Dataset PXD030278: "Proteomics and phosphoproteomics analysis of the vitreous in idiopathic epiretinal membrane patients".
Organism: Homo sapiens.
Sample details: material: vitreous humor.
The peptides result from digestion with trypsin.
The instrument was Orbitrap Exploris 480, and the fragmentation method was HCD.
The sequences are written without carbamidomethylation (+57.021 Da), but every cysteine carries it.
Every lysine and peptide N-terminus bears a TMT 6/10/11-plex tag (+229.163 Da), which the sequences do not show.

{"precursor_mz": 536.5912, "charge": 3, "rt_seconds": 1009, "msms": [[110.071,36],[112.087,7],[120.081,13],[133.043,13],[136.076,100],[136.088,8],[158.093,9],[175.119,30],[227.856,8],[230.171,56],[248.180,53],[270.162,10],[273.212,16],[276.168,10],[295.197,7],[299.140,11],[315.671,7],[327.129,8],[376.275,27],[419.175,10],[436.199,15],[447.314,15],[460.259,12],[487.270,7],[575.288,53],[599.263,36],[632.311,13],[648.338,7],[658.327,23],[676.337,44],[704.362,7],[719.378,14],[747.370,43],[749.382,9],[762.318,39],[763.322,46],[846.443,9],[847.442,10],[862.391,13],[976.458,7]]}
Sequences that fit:
1. TEDTAVYYCTR [almost certain]
Modified residues: only the fixed ones | Formula: C66[13C]4H107N16[15N]O24S | Calculated monoisotopic mass: 1606.7500 Da | Mass error: +1.1 ppm | Matched intensity: 63% | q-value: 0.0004
Assignments: 112.09 [imm. R-NH3], 133.04 [imm. C(cam)], 136.08 [imm. Y], 158.09 [y(1)-NH3], 175.12 [y(1)], 230.17 [intact tag], 276.17 [y(2)], 419.18 [y(3)-NH3], 436.20 [y(3)], 460.26 [b(2)], 575.29 [b(3)], 599.26 [y(4)], 648.34 [a(4)], 658.33 [b(4)-H2O], 676.34 [b(4)], 719.38 [a(5)], 747.37 [b(5)], 762.32 [y(5)], 846.44 [b(6)], 847.44 [b(6) iso1]